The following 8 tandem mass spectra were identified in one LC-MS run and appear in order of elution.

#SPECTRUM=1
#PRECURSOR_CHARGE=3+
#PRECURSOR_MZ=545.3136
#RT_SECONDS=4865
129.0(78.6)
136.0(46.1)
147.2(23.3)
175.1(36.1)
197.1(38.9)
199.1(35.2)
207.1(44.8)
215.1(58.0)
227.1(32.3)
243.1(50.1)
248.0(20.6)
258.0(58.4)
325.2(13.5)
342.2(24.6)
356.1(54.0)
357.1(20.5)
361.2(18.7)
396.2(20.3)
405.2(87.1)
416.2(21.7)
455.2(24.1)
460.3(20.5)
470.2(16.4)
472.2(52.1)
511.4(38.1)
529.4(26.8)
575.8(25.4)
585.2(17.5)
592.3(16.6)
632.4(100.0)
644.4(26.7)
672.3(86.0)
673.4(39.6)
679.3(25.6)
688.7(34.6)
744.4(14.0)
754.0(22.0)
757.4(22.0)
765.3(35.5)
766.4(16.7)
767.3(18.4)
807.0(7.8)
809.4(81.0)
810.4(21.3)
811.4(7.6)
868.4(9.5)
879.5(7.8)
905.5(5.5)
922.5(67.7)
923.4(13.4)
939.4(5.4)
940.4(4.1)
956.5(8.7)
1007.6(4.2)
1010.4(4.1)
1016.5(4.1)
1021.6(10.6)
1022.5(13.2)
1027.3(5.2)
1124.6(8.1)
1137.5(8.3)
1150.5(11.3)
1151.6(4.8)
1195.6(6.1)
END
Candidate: GAEILEVLHSLPTVR, confident, 99%
Calculated mass: 1632.9199 Da | Share of listed intensity explained: 52% | Order not shown by the fragments: G1-A2, S10-L11, P12-V14
Interpreted peaks:
632.4: y11++
405.2: y7++
672.3: y6
809.4: y7
129.0: b2
922.5: y8
258.0: b3
472.2: y4
673.4: y6 isotope
511.4: y9++
175.1: y1
688.7: y12++
575.8: y10++
455.2: y4-NH3
810.4: y7 isotope
396.2: y7-H2O++
585.2: y5 or a6
744.4: y13-H2O++
923.4: y8 isotope
1150.5: y10
1021.6: y9
905.5: y8-NH3
1151.6: y10 isotope

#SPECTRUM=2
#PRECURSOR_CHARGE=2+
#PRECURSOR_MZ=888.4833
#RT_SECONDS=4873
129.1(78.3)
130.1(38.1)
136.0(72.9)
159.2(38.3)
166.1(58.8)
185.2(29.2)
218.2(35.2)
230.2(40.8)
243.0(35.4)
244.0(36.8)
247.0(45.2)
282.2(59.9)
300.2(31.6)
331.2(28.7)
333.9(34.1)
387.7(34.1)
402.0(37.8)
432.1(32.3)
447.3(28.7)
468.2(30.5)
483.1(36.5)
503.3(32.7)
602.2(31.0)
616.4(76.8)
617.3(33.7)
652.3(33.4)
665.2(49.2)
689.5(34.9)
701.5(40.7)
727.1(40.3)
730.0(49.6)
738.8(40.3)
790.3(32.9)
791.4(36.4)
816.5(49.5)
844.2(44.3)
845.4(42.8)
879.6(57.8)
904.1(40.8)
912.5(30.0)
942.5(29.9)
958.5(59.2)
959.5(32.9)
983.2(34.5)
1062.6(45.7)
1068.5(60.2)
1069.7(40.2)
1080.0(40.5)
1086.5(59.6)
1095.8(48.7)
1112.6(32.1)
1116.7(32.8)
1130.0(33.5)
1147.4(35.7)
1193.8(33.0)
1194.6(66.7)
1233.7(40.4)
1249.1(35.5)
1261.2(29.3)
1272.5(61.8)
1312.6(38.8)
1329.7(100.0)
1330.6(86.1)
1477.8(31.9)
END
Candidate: ISVM[Oxidation]GGEQAATVLATIAK, confident, 99%
Calculated mass: 1774.9499 Da | Share of listed intensity explained: 36% | Order not shown by the fragments: I1-V3, G6-E7, T11-V12, A17-K18
Interpreted peaks:
1329.7: y14
1330.6: y14 isotope
129.1: y1-H2O
616.4: y6
1272.5: y13
1086.5: y11
958.5: y10
879.6: parent-H2O++
816.5: y8
665.2: y14++
738.8: y15++
218.2: y2
617.3: y6 isotope
959.5: y10 isotope
503.3: y5
432.1: y4
300.2: b3
942.5: b10-H2O
331.2: y3
447.3: b4

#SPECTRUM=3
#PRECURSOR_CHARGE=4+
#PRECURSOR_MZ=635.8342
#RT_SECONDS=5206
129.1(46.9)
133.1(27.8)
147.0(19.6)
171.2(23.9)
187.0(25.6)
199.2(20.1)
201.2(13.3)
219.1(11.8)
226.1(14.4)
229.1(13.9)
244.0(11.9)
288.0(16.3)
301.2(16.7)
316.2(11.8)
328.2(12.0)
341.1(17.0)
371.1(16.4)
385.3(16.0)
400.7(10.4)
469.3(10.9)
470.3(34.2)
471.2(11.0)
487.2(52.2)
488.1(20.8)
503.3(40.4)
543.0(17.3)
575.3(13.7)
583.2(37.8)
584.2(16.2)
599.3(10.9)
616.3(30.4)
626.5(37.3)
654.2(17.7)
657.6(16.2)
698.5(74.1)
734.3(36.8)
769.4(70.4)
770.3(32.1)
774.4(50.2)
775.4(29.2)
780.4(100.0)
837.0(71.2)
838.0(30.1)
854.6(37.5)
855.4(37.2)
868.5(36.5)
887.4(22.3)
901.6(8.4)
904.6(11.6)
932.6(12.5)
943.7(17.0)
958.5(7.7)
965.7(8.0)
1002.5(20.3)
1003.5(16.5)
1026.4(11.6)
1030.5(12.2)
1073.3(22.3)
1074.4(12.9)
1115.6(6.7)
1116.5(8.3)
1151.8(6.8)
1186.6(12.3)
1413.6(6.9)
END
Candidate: KEIVLADVIDNDSWRLWPAGDK, probable, 90%
Calculated mass: 2539.3071 Da | Share of listed intensity explained: 41% | Order not shown by the fragments: K1-I3, A6-D7, D10-W17, P18-D21
Interpreted peaks:
780.4: y13++
837.0: y14++
769.4: b7
487.2: y5
129.1: y1-H2O
583.2: b5
868.5: b8
470.3: b4
770.3: b7 isotope
488.1: y5 isotope
147.0: y1
654.2: b12-H2O++ or b6
301.2: y3-H2O
371.1: b3
584.2: b5 isotope
385.3: b7++
328.2: b6++ or y6-H2O++
244.0: y2-H2O or y5++
471.2: b4 isotope

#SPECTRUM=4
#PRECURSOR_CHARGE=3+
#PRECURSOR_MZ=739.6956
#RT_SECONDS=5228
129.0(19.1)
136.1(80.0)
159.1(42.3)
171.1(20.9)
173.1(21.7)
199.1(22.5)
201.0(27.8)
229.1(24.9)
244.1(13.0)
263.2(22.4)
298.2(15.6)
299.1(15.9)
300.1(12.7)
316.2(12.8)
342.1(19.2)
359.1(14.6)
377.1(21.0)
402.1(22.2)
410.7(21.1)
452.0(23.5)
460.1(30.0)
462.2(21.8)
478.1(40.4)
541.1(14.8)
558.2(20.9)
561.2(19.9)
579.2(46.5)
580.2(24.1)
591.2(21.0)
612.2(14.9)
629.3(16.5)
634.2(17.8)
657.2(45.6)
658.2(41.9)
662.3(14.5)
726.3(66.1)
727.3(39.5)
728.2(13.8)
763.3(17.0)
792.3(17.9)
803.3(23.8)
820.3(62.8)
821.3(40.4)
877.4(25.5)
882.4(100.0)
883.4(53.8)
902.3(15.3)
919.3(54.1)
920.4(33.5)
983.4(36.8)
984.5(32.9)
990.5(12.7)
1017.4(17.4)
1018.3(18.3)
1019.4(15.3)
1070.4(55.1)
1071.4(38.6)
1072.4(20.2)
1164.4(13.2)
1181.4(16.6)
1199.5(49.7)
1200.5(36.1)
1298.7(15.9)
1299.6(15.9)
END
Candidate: WGDAGAVYVVESTGVFTTTEK, confident, 99%
Calculated mass: 2216.0637 Da | Share of listed intensity explained: 66% | Order not shown by the fragments: W1-G2, D3-A6, G14-V15, T19-K21
Interpreted peaks:
882.4: y8
136.1: immonium Y
726.3: y6
820.3: b8
1070.4: y10
919.3: b9
883.4: y8 isotope
1199.5: y11
579.2: y5
657.2: b7
159.1: immonium W
478.1: y4
821.3: b8 isotope
727.3: y6 isotope
1071.4: y10 isotope
983.4: y9
1200.5: y11 isotope
920.4: b9 isotope
460.1: y4-H2O or b9++
402.1: a4
410.7: b8++
377.1: y3
591.2: y11-H2O++
558.2: b6
561.2: y5-H2O
129.0: y1-H2O
1018.3: b10
792.3: a8
1181.4: y11-H2O
1298.7: y12
1299.6: y12 isotope
359.1: b3 or y3-H2O
244.1: b2

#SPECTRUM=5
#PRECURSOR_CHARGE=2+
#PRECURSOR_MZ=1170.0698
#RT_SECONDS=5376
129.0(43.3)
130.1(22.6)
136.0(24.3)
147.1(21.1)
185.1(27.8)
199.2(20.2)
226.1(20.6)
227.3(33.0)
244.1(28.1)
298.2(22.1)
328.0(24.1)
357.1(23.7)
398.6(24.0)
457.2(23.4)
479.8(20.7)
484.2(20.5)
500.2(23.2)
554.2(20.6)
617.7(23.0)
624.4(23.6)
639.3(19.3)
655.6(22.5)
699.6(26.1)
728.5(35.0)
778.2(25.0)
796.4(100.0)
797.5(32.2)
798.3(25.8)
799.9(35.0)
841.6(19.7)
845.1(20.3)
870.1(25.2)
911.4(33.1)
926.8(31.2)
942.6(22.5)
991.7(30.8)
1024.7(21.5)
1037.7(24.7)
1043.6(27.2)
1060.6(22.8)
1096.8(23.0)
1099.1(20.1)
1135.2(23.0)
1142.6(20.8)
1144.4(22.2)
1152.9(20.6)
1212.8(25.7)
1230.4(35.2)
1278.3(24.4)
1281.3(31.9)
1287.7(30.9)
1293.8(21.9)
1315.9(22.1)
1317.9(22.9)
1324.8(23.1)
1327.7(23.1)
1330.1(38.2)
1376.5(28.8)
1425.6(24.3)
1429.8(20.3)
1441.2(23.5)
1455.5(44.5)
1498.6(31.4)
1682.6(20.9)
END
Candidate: LLTEEAAIDEETLDPNQYFK, confident, 99%
Calculated mass: 2338.1216 Da | Share of listed intensity explained: 30% | Order not shown by the fragments: T3-A7, D9-T12, N16-F19
Interpreted peaks:
796.4: y6
129.0: y1-H2O
728.5: b7
911.4: y7
227.3: b2
797.5: y6 isotope
1498.6: y12
699.6: y5
136.0: immonium Y
457.2: y3 or b4
1315.9: b12
1024.7: y8
147.1: y1
199.2: a2
841.6: b8
639.3: b6-H2O

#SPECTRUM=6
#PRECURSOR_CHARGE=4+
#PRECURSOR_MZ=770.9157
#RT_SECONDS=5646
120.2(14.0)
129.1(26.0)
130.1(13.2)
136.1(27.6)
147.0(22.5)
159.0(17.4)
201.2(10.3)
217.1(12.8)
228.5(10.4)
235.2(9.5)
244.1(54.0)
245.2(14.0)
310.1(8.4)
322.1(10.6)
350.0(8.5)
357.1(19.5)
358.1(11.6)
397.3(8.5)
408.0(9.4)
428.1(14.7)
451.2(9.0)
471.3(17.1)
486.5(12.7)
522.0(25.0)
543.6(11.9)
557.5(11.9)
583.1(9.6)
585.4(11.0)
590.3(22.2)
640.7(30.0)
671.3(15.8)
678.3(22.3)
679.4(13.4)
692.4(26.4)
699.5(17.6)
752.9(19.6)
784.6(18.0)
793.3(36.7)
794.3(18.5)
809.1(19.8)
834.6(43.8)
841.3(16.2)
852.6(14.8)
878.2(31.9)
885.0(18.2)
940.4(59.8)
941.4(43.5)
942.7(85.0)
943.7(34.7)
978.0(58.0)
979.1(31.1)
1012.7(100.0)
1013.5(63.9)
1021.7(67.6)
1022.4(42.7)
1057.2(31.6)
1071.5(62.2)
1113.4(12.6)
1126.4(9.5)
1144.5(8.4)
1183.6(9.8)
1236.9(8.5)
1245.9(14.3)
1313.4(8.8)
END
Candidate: FVIRNIVEAAAVRDISEASVFDSYALPK, confident, 99%
Calculated mass: 3079.6342 Da | Share of listed intensity explained: 59% | Order not shown by the fragments: F1-E8, A11-I15, Y24-A25
Interpreted peaks:
1012.7: b19-H2O++
942.7: b17++
1021.7: b19++
1071.5: b20++
940.4: y8
978.0: b18++
244.1: y2
834.6: b15++
941.4: y8 isotope
1022.4: y9-NH3
793.3: y7
878.2: b16++
136.1: immonium Y
129.1: y1-H2O
522.0: b9++
147.0: y1
678.3: y6
357.1: y3
794.3: y7 isotope
1245.9: b23++
486.5: b8++
1113.4: b10
557.5: b10++
1126.4: y10
397.3: y7++
1144.5: b21++

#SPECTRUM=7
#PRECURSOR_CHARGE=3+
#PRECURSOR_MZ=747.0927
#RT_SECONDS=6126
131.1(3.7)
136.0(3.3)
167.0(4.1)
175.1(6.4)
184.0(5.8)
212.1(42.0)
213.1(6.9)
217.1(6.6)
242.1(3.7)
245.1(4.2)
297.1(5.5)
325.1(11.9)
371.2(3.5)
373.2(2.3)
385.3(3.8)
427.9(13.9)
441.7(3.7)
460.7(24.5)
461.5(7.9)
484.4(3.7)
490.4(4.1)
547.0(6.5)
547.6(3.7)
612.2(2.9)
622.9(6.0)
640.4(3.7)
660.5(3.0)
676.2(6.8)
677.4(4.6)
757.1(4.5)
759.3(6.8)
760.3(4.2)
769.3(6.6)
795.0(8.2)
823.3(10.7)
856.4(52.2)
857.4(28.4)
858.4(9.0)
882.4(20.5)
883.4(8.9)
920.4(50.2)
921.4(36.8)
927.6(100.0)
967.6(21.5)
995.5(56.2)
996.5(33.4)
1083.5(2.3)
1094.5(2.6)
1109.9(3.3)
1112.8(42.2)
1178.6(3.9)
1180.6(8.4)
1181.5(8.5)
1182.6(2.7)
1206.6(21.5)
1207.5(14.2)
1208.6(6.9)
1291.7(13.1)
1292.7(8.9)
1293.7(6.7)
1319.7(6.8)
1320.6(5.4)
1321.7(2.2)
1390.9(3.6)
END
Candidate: LQELRELIPNIPFQM[Oxidation]LLR, confident, 99%
Calculated mass: 2238.2558 Da | Share of listed intensity explained: 45% | Order not shown by the fragments: L1-Q2, L4-R5, P9-N10, Q14-L17
Interpreted peaks:
995.5: b8
920.4: y7
921.4: y7 isotope
996.5: b8 isotope
460.7: y7++
1206.6: b10
967.6: b16-H2O++ or a8
882.4: b7
1207.5: b10 isotope
1291.7: a11
823.3: y6
883.4: b7 isotope
676.2: y5
1319.7: b11
769.3: b6
175.1: y1
622.9: y10++
1320.6: b11 isotope
385.3: b6++
441.7: b7++
242.1: b2
640.4: b5
371.2: b3
660.5: b11++

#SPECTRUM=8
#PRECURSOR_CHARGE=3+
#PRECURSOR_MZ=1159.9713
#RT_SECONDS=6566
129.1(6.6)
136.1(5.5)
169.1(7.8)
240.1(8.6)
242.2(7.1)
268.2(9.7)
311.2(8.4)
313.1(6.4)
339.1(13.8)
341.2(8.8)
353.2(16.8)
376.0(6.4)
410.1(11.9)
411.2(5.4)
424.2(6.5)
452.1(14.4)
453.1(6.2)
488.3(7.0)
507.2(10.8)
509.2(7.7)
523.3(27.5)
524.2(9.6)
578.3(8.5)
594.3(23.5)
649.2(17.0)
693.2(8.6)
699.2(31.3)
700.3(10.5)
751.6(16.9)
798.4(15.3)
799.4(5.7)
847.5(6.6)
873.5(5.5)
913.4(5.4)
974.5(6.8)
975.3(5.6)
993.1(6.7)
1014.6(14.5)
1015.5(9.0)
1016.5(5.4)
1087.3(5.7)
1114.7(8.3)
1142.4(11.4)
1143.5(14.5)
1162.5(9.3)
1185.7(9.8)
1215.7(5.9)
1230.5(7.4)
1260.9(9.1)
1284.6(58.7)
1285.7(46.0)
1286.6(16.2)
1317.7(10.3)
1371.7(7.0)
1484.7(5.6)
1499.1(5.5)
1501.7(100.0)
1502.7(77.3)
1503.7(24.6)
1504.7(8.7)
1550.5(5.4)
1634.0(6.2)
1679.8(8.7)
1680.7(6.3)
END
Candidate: AAPAPVAAPTPAVAVPSPAVAAVPSGVFTDVPISNIR, probable, 90%
Calculated mass: 3476.9031 Da | Share of listed intensity explained: 56% | Order not shown by the fragments: A1-P3, P5-V6, P9-T10, P11-V13, P16-V23, P24-S25, G26-F28, P32-R37
Interpreted peaks:
1501.7: y14
1502.7: y14 isotope
1284.6: b15
1285.7: b15 isotope
699.2: y6
649.2: b8
751.6: y14++
798.4: y7
1014.6: y9
1143.5: y10-H2O
507.2: b6
700.3: y6 isotope
1317.7: y12
1185.7: b14
240.1: b3
578.3: b7
311.2: b4
1114.7: b13
847.5: b10
424.2: b10++
799.4: y7 isotope
1484.7: y14-NH3
913.4: y8

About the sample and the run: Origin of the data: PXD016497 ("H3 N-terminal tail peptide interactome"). organism=Xenopus laevis. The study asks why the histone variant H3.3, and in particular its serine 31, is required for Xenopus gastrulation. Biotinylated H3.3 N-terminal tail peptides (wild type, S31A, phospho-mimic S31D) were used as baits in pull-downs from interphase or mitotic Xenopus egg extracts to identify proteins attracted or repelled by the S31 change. Experimental condition: material: egg extract; extract: biotinylated H3.3 N-terminal tail peptide pull-down, streptavidin beads. Cleaved with trypsin. Tandem mass spectra were obtained on Orbitrap Fusion by means of HCD fragmentation. Fragments were measured at unit resolution, so match them within 0.5 m/z.